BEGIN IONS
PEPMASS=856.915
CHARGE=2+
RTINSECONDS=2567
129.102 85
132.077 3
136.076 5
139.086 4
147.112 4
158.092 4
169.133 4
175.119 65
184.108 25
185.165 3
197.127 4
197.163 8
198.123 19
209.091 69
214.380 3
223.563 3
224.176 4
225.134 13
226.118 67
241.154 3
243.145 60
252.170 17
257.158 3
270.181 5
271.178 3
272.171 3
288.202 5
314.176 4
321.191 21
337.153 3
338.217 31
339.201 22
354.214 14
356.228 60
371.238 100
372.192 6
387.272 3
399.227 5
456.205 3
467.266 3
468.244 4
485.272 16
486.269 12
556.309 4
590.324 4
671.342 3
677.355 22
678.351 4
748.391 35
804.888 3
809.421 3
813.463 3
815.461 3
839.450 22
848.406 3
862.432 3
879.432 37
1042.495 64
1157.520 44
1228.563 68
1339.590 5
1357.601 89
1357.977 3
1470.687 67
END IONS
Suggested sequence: NKLEADYMASSSQLR (prob. 99%)
Chemical formula: C71H117N21O26S
Theoretical neutral mass: 1711.8199 Da
Intensity explained: 63%
From protein: Structural maintenance of chromosomes protein 5 (Smc5, Q8CG46)
Position in protein: 782-796
Species: Mus musculus
Order not fixed by the main ion series: N1-K2, S11-Q13
Peak annotations:
- Y immonium, 136.08
- y1-NH3, 158.09
- y1, 175.12
- b2-H2O, 225.13
- b2-NH3, 226.12
- b2, 243.15
- y2-NH3, 271.18
- y2, 288.20
- b3-H2O, 338.22
- b3-NH3, 339.20
- b3, 356.23
- b4-NH3, 468.24
- b4, 485.27
- y4-NH3, 486.27
- b5, 556.31
- y5, 590.32
- y6, 677.36
- y7, 748.39
- parent-NH3++, 848.41
- y8, 879.43
- y9, 1042.50
- y10, 1157.52
- y11, 1228.56
- y12-H2O, 1339.59
- y12, 1357.60
- y13, 1470.69

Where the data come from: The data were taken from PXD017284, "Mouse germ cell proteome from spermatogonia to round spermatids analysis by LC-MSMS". The sample analysed here came from Mus musculus. Sample conditions: material: male germ cells; fraction: fraction 2. The peptides result from digestion with trypsin. For these measurements the instrument was Q Exactive HF and fragmentation was done by HCD.